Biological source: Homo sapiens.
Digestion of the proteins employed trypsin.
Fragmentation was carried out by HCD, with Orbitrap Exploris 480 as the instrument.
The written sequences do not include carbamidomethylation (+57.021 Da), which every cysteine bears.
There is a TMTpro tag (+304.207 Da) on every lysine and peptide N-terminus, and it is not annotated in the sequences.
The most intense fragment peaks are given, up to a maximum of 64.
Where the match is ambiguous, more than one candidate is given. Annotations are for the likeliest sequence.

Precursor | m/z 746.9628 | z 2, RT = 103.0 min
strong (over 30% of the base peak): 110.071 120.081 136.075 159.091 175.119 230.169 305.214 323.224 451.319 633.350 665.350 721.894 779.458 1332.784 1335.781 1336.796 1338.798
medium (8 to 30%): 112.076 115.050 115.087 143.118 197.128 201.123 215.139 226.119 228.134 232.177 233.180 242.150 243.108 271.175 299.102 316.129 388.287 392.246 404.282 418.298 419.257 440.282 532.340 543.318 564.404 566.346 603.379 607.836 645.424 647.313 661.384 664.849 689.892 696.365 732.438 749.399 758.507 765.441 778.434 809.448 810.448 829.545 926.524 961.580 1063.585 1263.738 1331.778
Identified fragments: y1 +R (175.12), y9 (961.58), b1 +N (419.26), b2 +I (532.34), b3 +I (645.42), b4 +L (758.51), b5 +A (829.55), y2-NH3 (271.18), imm(F) (120.08), whole tag (305.21)
Candidates, best first:
- NIILAFAGTLR: near certain
PTMs: only the fixed ones
Elemental formula: C63[13C]7H118N16[15N]2O17
Monoisotopic mass: 1491.9098 Da
Precursor mass error: +0.8 ppm
Explained intensity: 20%
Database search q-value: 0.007
Protein's organism: Homo sapiens
Order not fixed by the main ion series: F6-L10